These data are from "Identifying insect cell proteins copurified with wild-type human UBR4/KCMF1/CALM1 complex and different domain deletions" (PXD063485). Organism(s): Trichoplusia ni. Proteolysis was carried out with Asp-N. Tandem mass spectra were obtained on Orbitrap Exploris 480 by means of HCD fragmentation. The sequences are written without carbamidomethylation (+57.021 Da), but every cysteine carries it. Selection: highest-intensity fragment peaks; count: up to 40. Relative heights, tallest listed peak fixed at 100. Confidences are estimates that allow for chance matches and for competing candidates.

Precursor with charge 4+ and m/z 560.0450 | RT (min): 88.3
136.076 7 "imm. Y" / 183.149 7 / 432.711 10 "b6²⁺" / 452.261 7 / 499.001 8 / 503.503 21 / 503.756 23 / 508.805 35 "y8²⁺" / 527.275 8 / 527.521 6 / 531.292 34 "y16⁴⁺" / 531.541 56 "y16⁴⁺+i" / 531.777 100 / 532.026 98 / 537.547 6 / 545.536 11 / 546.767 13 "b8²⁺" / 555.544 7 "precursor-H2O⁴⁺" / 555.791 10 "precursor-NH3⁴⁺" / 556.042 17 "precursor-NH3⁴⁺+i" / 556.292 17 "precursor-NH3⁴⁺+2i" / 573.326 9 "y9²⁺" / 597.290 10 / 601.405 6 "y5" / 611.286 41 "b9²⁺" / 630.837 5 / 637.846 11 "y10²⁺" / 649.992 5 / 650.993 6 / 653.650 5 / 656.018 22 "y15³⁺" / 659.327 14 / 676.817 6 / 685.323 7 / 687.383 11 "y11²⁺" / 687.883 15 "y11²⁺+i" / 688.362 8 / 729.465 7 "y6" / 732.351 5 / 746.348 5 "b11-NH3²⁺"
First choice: DRYLCRVEEMRQSLRII
Probability: 0.99
Chemical formula: C94H161N31O28S2 | Matched intensity: 48% | Bonds covered: 8 of 16 | Neutral mass: 2236.151 Da